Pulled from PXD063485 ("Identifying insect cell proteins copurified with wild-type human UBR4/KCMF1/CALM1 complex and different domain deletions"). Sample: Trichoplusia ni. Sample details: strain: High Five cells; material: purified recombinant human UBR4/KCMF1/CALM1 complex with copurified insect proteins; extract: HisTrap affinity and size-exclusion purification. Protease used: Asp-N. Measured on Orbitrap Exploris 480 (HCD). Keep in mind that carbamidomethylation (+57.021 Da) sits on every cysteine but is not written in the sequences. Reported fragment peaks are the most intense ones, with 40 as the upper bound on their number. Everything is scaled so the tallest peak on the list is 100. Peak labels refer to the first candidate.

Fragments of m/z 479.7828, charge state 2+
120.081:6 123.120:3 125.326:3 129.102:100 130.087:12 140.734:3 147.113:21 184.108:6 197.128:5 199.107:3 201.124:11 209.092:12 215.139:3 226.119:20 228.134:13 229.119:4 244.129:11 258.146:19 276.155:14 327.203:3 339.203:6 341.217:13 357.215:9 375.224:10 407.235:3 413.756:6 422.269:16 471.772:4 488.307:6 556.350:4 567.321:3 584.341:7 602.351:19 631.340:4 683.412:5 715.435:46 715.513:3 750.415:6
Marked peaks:
129.102,y1-H2O
715.435,y6
147.113,y1
226.119,b2-H2O
602.351,y5
258.146,y2-H2O
422.269,y7^2+
276.155,y2
341.217,int(LNL)
228.134,int(LN)
130.087,y1-NH3
244.129,b2
201.124,int(VE-CO)
375.224,y3
357.215,b3
584.341,b5
413.756,y7-NH3^2+
339.203,b3-H2O
488.307,y4
683.412,b6
229.119,int(VE)
327.203,int(NLV)
Proposed sequence: DKLNLVEK (confident, 99%)
PTMs: none | Formula: C42H75N11O14 | Precursor error: +1.6 ppm | Matched intensity: 84% | Protein match: Protein 4.1 homolog isoform X1 (LOC113494423, A0A7E5VJS5) | Protein positions: 62-69 | Species: Trichoplusia ni | Residues whose order the peaks leave open: none